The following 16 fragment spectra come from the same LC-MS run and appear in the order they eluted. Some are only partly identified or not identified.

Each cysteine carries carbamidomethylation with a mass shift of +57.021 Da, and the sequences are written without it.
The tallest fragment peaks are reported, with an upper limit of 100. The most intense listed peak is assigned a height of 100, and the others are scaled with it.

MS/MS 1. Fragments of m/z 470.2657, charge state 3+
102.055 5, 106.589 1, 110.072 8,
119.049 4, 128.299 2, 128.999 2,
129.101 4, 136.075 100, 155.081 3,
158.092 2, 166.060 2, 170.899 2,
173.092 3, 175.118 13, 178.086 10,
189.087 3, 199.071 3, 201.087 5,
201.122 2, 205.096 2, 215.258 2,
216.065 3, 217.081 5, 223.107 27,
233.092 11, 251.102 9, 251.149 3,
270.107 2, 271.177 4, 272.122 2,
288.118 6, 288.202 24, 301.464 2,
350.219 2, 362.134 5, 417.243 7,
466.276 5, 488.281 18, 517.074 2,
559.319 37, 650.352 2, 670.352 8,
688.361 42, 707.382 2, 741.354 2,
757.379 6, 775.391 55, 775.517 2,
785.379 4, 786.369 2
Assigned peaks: y1+ +R at 175.118, y2+ +L at 288.202, y3+ +E at 417.243, y4+ +A at 488.281, y7+ +GDP at 757.379, y1-NH3+ at 158.092, y2-NH3+ at 271.177, E immonium at 102.055
Best hit: GLPRRAGDPAELR via the M+1 peak
Estimated confidence: very likely, 85%

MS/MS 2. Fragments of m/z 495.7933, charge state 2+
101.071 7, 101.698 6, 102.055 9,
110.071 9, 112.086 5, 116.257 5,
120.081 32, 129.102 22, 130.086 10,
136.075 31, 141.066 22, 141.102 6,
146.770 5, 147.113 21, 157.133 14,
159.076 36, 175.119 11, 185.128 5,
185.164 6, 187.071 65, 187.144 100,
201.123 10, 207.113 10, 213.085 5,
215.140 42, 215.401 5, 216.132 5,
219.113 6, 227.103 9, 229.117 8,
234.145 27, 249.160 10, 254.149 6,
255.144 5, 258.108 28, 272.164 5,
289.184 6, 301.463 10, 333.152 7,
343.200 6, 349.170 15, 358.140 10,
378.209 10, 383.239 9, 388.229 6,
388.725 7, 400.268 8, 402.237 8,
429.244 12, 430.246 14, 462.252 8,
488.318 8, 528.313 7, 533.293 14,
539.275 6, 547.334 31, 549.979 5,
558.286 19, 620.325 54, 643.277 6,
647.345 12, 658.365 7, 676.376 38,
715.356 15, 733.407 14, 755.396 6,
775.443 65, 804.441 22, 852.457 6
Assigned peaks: y1+ +K at 147.113, y3+ +PR at 400.268, y4+ +F at 547.334, y5+ +E at 676.376, y6+ +V at 775.443, y6++ at 388.229, b2+ +TL at 215.140, y1-H2O+ at 129.102, y1-NH3+ at 130.086, y3-NH3+ at 383.239, y5-H2O+ at 658.365, a2+ at 187.144, E immonium at 102.055, R-NH3 immonium at 112.086, F immonium at 120.081
Best hit: TLVEFPRK via the M+1 peak
Estimated confidence: near certain, 99%

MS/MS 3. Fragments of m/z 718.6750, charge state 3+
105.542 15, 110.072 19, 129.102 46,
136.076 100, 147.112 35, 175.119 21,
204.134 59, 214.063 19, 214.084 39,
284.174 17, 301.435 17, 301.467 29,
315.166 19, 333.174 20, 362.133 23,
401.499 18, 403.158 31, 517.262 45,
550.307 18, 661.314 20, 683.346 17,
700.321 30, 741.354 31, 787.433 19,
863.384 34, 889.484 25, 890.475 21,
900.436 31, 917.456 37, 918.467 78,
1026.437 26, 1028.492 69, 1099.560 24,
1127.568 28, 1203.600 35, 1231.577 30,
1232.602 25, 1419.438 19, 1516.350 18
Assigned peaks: y1+ +K at 147.112, y2+ +H at 284.174, y5+ +CQQ at 700.321, y6+ +Y at 863.384, y7+ +Y at 1026.437, b8+ at 900.436, b10+ +AG at 1028.492, b11+ +V at 1127.568, y1-H2O+ at 129.102, H immonium at 110.072, Y immonium at 136.076
Best hit: ISRVEAEDAGVYYCQQHK via the M+1 peak
Estimated confidence: very likely, 90%

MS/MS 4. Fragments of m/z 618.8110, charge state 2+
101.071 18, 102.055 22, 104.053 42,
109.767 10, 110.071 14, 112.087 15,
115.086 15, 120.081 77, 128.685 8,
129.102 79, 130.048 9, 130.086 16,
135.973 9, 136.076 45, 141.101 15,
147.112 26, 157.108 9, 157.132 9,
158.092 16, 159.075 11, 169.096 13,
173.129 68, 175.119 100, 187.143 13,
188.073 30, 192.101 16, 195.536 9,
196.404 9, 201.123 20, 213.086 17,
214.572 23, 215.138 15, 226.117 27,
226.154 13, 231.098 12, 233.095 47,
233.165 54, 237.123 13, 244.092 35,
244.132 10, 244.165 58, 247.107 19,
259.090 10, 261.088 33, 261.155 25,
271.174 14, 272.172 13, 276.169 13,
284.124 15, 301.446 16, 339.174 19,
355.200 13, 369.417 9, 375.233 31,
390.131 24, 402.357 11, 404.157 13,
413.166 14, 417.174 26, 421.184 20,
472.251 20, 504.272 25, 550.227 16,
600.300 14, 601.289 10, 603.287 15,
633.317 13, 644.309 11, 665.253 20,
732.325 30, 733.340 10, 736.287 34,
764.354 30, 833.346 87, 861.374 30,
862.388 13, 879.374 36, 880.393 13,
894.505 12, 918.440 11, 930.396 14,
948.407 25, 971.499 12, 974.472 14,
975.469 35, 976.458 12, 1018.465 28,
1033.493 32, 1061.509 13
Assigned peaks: y1+ +R at 175.119, y3+ +SI at 375.233, y4+ +E at 504.272, y5+ +E at 633.317, y6+ +M at 764.354, y7+ +D at 879.374, b2+ +SL at 201.123, b4+ +RD at 472.251, b5+ +M at 603.287, b6+ +E at 732.325, b7+ +E at 861.374, b8+ +S at 948.407, b9+ +I at 1061.509, y1-H2O+ at 157.108, y1-NH3+ at 158.092, y2-NH3+ at 271.174, y8-NH3+ at 1018.465, b8-H2O+ at 930.396, a2+ at 173.129, a9+ at 1033.493, internal-MEE at 390.131, E immonium at 102.055, M immonium at 104.053, R-NH3 immonium at 112.087
Best hit: SLRDMEESIR via the M+1 peak
Estimated confidence: near certain, 99%

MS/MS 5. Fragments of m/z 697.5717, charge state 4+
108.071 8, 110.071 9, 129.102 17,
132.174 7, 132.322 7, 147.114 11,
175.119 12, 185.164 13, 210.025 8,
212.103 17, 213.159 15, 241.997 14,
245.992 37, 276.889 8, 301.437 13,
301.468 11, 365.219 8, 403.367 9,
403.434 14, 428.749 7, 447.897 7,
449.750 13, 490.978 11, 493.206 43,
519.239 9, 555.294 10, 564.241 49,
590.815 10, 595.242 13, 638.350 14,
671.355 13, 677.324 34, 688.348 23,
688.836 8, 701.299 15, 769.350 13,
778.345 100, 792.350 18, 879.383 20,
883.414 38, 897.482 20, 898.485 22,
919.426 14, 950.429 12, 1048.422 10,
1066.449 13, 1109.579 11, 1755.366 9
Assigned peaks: y1+ +K at 147.114, y4+ +GCE at 493.206, y5+ +A at 564.241, y6+ +L at 677.324, y7+ +D at 792.350, y8+ +S at 879.383, y9+ +A at 950.429, b5+ at 595.242, b10+ at 1066.449, b13++ +PHT at 701.299, b15++ +PG at 778.345, b15+++ at 519.239, b17++ +PL at 883.414, y1-H2O+ at 129.102, b15-H2O++ at 769.350, internal-PGPL at 365.219, H immonium at 110.071
Best hit: DQDVHAANSQPHTPGPLAASDLAGCEK via the M+1 peak
Estimated confidence: very likely, 90%

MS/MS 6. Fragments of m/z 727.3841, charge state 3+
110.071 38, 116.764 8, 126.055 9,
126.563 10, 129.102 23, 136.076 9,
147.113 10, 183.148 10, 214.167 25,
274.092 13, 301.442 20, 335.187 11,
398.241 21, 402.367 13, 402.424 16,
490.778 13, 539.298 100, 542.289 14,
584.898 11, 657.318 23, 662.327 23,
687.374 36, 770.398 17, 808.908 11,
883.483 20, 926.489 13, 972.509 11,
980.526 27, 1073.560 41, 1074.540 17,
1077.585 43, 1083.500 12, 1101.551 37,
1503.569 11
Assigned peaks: y1+ +K at 147.113, y4+ +PGP at 398.241, y6+ +GS at 542.289, y7+ +D at 657.318, y8+ +L at 770.398, y9+ +L at 883.483, y10+ +P at 980.526, y10++ at 490.778, y11+ +P at 1077.585, y11++ at 539.298, b7+ at 687.374, b10+ +PTS at 972.509, b11+ +E at 1101.551, y1-H2O+ at 129.102, b7-H2O++ at 335.187, a11+ at 1073.560
Best hit: RLSSVSGPTSEPPLLDGSPGPK via the M+2 peak
Estimated confidence: very likely, 90%

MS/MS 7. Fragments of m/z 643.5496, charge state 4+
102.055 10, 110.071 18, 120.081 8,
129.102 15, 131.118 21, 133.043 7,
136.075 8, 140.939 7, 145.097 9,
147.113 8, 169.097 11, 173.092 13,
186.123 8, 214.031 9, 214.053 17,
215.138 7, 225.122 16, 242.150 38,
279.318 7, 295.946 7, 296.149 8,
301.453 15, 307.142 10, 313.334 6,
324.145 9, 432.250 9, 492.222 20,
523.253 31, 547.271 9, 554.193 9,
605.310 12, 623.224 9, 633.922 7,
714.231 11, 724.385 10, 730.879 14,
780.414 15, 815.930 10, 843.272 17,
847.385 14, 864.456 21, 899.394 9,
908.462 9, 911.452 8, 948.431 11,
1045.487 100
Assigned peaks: y1+ +K at 147.113, y2+ +C at 307.142, y4+ +GQ at 492.222, y5+ +I at 605.310, y13++ at 730.879, y14++ +V at 780.414, y15++ +A at 815.930, y16++ +P at 864.456, b2+ +HW at 324.145, b4+ +DD at 554.193, b5+ +C at 714.231, b6+ +E at 843.272, y1-H2O+ at 129.102, a2+ at 296.149, E immonium at 102.055, H immonium at 110.071, C(cam) immonium at 133.043
Best hit: HWDDCEPAVSTRPSDIVIGQCK via the M+1 peak
Estimated confidence: near certain, 99%

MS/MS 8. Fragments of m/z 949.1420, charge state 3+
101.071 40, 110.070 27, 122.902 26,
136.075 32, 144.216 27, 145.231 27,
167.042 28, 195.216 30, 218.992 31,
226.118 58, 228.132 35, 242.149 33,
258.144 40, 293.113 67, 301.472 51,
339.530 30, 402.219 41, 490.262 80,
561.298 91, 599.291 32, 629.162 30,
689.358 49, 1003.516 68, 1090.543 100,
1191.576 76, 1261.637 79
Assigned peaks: y4+ at 490.262, y5+ +A at 561.298, y6+ +Q at 689.358, y10+ at 1003.516, y11+ +S at 1090.543, y2-NH3+ at 258.144, b3-H2O+ at 226.118, internal-LN at 228.132, internal-LQ at 242.149, Q immonium at 101.071
Best hit: VSGLQGSDALNIQQNQTSGGSLQASQQK via the M+1 peak
Estimated confidence: toss-up, 55%

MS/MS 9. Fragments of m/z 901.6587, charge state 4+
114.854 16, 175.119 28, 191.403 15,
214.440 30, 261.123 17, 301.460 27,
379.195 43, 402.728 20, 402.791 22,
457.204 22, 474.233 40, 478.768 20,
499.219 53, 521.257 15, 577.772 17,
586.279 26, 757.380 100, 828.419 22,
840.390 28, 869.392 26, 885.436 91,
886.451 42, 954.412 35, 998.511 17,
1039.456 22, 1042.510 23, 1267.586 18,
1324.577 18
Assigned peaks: y1+ +R at 175.119, y4+ +P(+15.99)GE at 474.233, y7+ +P(+15.99)GL at 757.380, y7++ at 379.195, y8+ +A at 828.419, y9+ +G at 885.436, y10+ +I at 998.511, b6+ at 586.279, b9+ +P(+15.99)GP(+15.99) at 869.392, b11+ +P(+15.99)G at 1039.456, b14+ +PMG at 1324.577, b21++ at 954.412, y4-NH3+ at 457.204, y17-NH3++ at 840.390
Best hit: DGIKGDP(+15.99)GP(+15.99)P(+15.99)GPMGPPGGM(+15.99)AGPP(+15.99)GQDGMIGAP(+15.99)GLP(+15.99)GER
Estimated confidence: long shot, 20%
Next best: DGIKGDP(+15.99)GP(+15.99)P(+15.99)GPMGPP(+15.99)GGMAGP(+15.99)PGQDGMIGAP(+15.99)GLP(+15.99)GER - long shot, 10%
Positional isomers that this scan does not fully resolve.

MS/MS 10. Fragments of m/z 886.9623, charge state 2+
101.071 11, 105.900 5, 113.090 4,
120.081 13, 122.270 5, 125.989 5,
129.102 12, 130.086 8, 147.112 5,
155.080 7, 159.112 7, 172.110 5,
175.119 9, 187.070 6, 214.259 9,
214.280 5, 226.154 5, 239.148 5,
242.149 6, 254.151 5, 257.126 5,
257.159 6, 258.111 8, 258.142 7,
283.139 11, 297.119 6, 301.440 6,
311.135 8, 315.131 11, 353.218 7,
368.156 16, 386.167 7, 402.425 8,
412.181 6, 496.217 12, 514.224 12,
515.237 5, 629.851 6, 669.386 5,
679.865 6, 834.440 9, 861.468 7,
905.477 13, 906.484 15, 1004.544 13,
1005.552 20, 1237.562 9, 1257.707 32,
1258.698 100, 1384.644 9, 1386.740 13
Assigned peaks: y1+ +R at 175.119, y8+ at 834.440, y9+ +A at 905.477, y10+ +V at 1004.544, y13+ +PGV at 1257.707, b2+ +GE at 187.070, b3+ +Q at 315.131, b4+ +A at 386.167, b6+ +GA at 514.224, b3-H2O+ at 297.119, b4-H2O+ at 368.156, b6-H2O+ at 496.217, internal-PGV at 254.151, internal-QAG at 257.126, internal-GAPG at 283.139, internal-PGVV at 353.218, Q immonium at 101.071, F immonium at 120.081, y9+ M+1 at 906.484, y10+ M+1 at 1005.552
Best hit: GEQAGAPGVVAGVGEVAFR via the M+2 peak
Estimated confidence: very likely, 90%

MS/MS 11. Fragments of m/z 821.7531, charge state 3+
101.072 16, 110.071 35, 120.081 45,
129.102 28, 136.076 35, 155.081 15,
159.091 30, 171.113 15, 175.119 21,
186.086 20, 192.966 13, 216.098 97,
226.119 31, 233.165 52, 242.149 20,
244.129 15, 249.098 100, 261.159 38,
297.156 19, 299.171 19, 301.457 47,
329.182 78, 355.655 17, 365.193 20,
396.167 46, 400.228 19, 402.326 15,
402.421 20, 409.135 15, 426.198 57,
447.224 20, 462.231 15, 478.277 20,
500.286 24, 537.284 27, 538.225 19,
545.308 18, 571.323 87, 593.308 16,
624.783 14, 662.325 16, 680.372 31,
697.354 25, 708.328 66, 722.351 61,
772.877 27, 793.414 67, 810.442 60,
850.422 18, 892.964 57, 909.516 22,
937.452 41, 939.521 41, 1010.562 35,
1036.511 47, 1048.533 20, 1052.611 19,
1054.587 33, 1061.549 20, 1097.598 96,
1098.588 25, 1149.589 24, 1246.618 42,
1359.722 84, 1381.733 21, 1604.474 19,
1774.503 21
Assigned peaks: y1+ +R at 175.119, y3+ +PQ at 400.228, y4+ +H at 537.284, y7+ +SPE at 850.422, y8+ +S at 937.452, y9+ +V at 1036.511, y10+ +L at 1149.589, y12+ +PL at 1359.722, y12++ at 680.372, y17++ at 892.964, b2+ +TN at 216.098, b3+ +L at 329.182, internal-PGA at 226.119, internal-PGAA at 297.156, internal-PGAAE at 426.198, Q immonium at 101.072, H immonium at 110.071, Y immonium at 136.076, W immonium at 159.091
Best hit: TNLYWPGAAEPLLVSSPEHPQR via the M+1 peak
Estimated confidence: near certain, 99%

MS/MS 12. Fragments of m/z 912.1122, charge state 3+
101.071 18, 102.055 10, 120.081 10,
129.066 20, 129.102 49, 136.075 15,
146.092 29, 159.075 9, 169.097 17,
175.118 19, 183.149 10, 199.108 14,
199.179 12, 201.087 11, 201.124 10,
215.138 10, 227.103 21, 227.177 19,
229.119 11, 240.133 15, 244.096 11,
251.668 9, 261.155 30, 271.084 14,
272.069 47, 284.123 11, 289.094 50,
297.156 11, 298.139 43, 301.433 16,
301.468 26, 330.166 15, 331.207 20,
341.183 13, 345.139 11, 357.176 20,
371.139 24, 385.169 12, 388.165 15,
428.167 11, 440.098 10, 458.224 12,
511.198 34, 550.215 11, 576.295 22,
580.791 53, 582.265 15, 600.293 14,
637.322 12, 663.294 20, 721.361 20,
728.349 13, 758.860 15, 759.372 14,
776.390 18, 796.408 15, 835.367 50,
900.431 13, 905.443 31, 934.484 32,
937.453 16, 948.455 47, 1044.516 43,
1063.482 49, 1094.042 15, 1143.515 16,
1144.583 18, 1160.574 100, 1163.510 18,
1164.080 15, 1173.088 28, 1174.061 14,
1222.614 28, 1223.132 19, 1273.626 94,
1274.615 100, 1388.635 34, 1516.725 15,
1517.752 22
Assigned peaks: y1+ +R at 175.118, y3+ +GV at 331.207, y7+ at 835.367, y8+ +I at 948.455, y9+ +D at 1063.482, y11+ +PL at 1273.626, y11++ at 637.322, y12+ +D at 1388.635, y13+ +K at 1516.725, y13++ at 758.860, y16++ +DQ(+0.98)I at 937.453, y18++ +TL at 1044.516, y19++ +V at 1094.042, y20++ +T at 1144.583, y21++ +G at 1173.088, y22++ +V at 1222.614, b2+ +QC at 289.094, b3+ +V at 388.165, y21-H2O++ at 1164.080, b2-H2O+ at 271.084, b2-NH3+ at 272.069, b3-NH3+ at 371.139, b4-NH3+ at 428.167, b7-H2O+ at 728.349, b13-H2O++ at 721.361, a1+ at 101.071, p-H2O+++ at 905.443, internal-GT at 159.075, internal-TV at 201.124, internal-TL at 215.138, internal-LD at 229.119, internal-TLD at 330.166, internal-KDP at 341.183, E immonium at 102.055
Best hit: QCVGTVTLDQ(+0.98)IKDPLDITCNEGVR via the M+2 peak
Estimated confidence: very likely, 90%

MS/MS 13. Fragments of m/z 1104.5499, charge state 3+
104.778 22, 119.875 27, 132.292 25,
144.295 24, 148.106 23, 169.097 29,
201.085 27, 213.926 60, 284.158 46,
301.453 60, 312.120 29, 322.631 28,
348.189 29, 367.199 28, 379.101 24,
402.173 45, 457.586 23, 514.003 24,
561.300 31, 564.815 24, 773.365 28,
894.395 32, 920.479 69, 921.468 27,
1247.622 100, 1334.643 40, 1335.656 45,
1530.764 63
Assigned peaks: y5+ at 561.300, y8+ +PYV at 920.479, y11+ +PET at 1247.622, y12+ +S at 1334.643, y14+ +PV at 1530.764, b3+ +IFS at 348.189, internal-VSP at 284.158, y12+ M+1 at 1335.656
Best hit: IFSPTSSGSESVSPTPAFPVSPETPYVTTSPR via the M+2 peak
Estimated confidence: toss-up, 60%

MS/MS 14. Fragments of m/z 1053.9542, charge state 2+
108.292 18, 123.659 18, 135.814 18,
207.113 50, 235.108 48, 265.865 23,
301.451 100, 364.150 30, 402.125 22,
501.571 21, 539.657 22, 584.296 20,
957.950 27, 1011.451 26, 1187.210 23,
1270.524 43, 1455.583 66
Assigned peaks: y7+ at 1011.451, y10+ +GSD at 1270.524, b2+ +SF at 235.108, b3+ +E at 364.150, a2+ at 207.113
Best hit: SFESTVGQGSDTYMYMFR via the M+1 peak
Estimated confidence: very likely, 90%

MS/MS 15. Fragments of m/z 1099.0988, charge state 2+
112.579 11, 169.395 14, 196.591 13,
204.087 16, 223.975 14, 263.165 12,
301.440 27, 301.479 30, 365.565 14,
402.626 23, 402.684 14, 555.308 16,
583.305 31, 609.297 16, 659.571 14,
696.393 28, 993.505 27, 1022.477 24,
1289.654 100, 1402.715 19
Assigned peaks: y5+ at 609.297, y9+ at 1022.477, y12+ +PAV at 1289.654, y13+ +L at 1402.715, internal-PN(+0.98)GSLL at 583.305
Best hit: VLPN(+0.98)GSLLLPAVGIQDEGTFR
Estimated confidence: toss-up, 50%
Next best: VLPNGSLLLPAVGIQDEGTFR via the M+1 peak - long shot, 5%
Either deamidation, or the instrument picked a heavier isotope.

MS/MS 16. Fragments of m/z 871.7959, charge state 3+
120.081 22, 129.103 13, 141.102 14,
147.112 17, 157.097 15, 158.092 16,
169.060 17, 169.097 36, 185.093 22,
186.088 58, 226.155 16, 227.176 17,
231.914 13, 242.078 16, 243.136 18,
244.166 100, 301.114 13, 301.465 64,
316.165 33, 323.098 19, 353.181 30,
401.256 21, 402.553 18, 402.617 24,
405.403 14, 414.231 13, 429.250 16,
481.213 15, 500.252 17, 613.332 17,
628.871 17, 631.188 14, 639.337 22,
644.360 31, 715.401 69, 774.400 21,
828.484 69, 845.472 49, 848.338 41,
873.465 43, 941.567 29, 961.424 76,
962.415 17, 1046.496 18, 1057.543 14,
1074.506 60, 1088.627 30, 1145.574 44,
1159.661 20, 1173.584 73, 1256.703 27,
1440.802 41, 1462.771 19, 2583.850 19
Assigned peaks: y1+ +K at 147.112, y2+ +P at 244.166, y6+ at 644.360, y7+ +A at 715.401, y8+ +L at 828.484, y9+ +I at 941.567, y10+ +F at 1088.627, y11+ +A at 1159.661, y12+ +P at 1256.703, y12++ at 628.871, y14+ +PS at 1440.802, b2+ +NA at 186.088, b3+ +D(+21.98) at 323.098, b8+ at 848.338, b9+ +L at 961.424, b10+ +I at 1074.506, b11+ +V at 1173.584, y1-H2O+ at 129.103, y2-H2O+ at 226.155, b2-NH3+ at 169.060, a2+ at 158.092, a11+ at 1145.574, internal-PA-CO at 141.102, internal-PS-CO at 157.097, internal-PA at 169.097, internal-PS at 185.093, internal-LI at 227.176, internal-EL at 243.136, internal-PAF at 316.165, internal-PSPA at 353.181, internal-PAFI at 429.250, internal-PSPAF at 500.252, internal-PSPAFI at 613.332, internal-PGELEL at 639.337, F immonium at 120.081
Best hit: NADPGELELIVPSPAFILAAESLPK + a sodium ion in place of a proton (+21.982 Da) (site open)
Estimated confidence: very likely, 90%

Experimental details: Sample organism: Sus scrofa domesticus. Proteins were proteolysed with trypsin. Acquisition: HCD on Q Exactive HF.